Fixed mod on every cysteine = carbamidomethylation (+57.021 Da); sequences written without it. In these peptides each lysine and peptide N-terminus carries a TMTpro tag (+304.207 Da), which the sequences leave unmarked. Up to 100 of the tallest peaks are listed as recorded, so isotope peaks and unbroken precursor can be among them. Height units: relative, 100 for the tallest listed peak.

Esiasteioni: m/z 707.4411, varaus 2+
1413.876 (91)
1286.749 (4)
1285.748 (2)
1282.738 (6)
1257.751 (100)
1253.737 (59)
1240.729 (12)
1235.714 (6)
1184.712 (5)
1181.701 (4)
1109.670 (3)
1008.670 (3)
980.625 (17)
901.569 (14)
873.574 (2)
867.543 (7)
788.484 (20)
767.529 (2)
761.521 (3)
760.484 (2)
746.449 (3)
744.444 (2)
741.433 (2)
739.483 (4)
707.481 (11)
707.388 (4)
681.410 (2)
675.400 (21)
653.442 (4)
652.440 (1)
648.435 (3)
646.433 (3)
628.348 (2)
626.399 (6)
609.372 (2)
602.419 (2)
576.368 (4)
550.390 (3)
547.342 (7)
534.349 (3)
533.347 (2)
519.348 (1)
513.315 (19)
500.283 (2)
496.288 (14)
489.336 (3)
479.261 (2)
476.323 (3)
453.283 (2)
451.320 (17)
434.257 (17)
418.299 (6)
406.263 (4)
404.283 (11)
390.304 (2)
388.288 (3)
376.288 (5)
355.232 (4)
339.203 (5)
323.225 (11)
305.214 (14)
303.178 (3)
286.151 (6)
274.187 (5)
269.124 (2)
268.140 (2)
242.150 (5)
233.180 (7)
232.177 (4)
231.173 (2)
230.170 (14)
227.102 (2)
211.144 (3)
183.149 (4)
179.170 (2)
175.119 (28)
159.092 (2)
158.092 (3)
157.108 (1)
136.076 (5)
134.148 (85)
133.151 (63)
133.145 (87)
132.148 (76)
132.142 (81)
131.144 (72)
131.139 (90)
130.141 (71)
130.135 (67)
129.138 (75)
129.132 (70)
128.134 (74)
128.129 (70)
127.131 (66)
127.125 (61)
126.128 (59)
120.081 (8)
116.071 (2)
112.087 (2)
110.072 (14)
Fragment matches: 175.119 is y1 +R | 303.178 is y2 +Q | 513.315 is y4 +PL | 626.399 is y5 +I | 739.483 is y6 +I | 867.543 is y7 +Q | 980.625 is y8 +I | 434.257 is b1 +E | 547.342 is b2 +I | 675.400 is b3 +Q | 788.484 is b4 +I | 901.569 is b5 +I | 157.108 is y1-H2O | 158.092 is y1-NH3 | 286.151 is y2-NH3 | 496.288 is y4-NH3 | 609.372 is y5-NH3 | 406.263 is a1 | 519.348 is a2 | 760.484 is a4 | 873.574 is a5 | 1413.876 is precursor | 339.203 is int PLQ | 355.232 is int IQI | 112.087 is Imm-R-NH3 | 305.214 is cleaved tag | 126.128 is reporter ion | 127.125 is reporter ion | 127.131 is reporter ion | 128.129 is reporter ion | 128.134 is reporter ion | 129.132 is reporter ion | 129.138 is reporter ion | 130.135 is reporter ion | 130.141 is reporter ion | 131.139 is reporter ion | 131.144 is reporter ion | 132.142 is reporter ion | 132.148 is reporter ion | 133.145 is reporter ion | 133.151 is reporter ion | 134.148 is reporter ion
Candidates:
* EIQIIPLQR [firm]
Modified residues: only the fixed ones
Precursor mass error: +0.0 ppm
Share of listed intensity explained: 79%
Source protein: Inositol-1-monophosphatase (IMPA1, A0A9F3VZI4)
Stretches of unproven order: P6-L7

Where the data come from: The origin of the sample is Python bivittatus. Conditions of this sample: material: heart ventricle tissue; mixed: pooled feeding timepoints (TMT multiplex). The digesting enzyme was trypsin. What were the spectra measured on? Q Exactive HF-X. Charge deconvolution was applied to those fragments whose charge was readable.